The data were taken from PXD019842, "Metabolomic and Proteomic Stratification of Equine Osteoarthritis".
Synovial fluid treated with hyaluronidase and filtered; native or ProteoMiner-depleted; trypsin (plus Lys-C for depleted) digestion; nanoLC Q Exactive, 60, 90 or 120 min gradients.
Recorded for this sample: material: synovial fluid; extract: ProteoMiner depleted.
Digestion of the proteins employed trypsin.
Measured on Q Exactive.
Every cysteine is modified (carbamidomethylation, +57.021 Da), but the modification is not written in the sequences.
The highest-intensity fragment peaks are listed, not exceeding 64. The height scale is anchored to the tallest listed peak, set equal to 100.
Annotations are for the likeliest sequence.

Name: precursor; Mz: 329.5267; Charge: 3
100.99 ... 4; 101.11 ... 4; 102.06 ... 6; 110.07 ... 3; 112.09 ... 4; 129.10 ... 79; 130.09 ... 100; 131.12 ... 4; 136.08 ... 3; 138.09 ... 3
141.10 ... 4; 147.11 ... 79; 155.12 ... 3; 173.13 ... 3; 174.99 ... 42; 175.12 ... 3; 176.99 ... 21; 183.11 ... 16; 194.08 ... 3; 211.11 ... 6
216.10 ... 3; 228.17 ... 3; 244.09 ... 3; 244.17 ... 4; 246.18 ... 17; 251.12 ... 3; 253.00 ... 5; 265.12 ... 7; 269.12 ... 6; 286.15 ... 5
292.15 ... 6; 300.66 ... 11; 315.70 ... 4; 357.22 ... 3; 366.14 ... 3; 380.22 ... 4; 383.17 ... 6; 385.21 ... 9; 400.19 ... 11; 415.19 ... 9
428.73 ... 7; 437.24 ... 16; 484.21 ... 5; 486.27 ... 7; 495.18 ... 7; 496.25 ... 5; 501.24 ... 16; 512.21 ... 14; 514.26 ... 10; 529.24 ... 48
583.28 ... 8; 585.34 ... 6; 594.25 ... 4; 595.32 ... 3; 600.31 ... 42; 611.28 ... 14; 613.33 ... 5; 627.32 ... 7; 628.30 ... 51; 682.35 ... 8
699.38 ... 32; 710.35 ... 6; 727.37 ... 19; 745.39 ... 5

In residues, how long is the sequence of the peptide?
The peptide is 8 residues long.

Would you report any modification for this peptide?
None.

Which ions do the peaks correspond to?
imm(K) = 101.11; imm(E) = 102.06; imm(R-NH3) = 112.09; y1-H2O+ = 129.10; y1-NH3+ = 130.09; y1+ = 147.11; y3++ = 173.13; b2-NH3+ = 211.11; y2-H2O+ = 228.17; y2+ = 246.18; y5++ = 315.70; y6++ = 380.22; internal NER = 400.19; internal ERE = 415.19; y7-NH3++ = 428.73; y7++ = 437.24; b4-NH3+ = 496.25; internal EREV = 514.26; internal NERE = 529.24

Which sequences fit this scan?
LNEREVVK
Estimated confidence: firm, 99%
Runners-up: none in contention

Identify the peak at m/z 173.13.
That's y3++ at m/z 173.13, in other words the last 3 residues (VVK), charge 2+.

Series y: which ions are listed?
y1, y2, y3, y5, y6 and y7.

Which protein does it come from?
Serpin family D member 1 (SERPIND1, F7BM31), residues 312 to 319.

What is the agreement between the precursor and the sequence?
Computed m/z 329.5258, giving +2.7 ppm error.